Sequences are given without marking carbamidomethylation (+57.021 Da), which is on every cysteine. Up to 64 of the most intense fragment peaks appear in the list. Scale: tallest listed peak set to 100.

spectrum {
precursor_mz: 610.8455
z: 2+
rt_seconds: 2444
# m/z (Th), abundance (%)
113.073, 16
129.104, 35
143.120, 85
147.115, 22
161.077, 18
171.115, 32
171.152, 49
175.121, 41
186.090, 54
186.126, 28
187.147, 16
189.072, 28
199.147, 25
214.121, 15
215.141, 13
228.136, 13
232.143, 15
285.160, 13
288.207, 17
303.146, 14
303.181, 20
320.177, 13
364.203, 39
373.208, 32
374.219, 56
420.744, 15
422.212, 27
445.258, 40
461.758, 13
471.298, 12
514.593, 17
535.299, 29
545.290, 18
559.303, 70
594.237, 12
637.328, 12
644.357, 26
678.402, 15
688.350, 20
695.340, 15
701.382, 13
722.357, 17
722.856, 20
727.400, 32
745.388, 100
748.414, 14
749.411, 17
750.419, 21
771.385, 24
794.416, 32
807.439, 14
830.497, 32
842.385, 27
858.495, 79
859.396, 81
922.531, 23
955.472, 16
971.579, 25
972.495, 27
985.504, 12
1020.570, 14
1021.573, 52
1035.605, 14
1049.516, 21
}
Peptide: GQIKVDEYLR
Est. probability: 90%
Mods: none
Elemental formula: C54H89N15O17
Calculated mass: 1219.6561 Da
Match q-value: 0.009
Source protein: FAD-dependent oxidoreductase (RAK27_10280, A0AAW9K4C9)
Protein's organism: Carnobacterium maltaromaticum
Observed mass: 1219.676 Da
Residues the ladder does not order: G1-Q2, D6-Y8
Peaks accounted for: y1+ at 175.121, b2+ at 186.090, y2+ at 288.207, y7++ at 461.758, y5+ at 695.340, y6+ at 794.416, y8+ at 1035.605
Looks chimeric with: YRPQVTILNGENAAAGR/3 at m/z 610.67, with y2+ at 232.143, y3+ at 303.181, b2+ at 320.177, y4+ at 374.219, y5+ at 445.258, b4+ at 545.290, y6+ at 559.303, b5+ at 644.357, y7+ at 688.350, b7+ at 858.495, b8+ at 971.579, y10+ at 972.495

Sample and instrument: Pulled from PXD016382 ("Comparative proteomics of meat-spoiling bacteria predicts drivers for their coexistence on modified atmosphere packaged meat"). Conditions of this sample: material: bacterial cells; medium: meat simulation medium; time: exponential growth phase. Peptides were produced with trypsin as the protease. Instrument used: Q Exactive HF-X. Fragmentation used: HCD.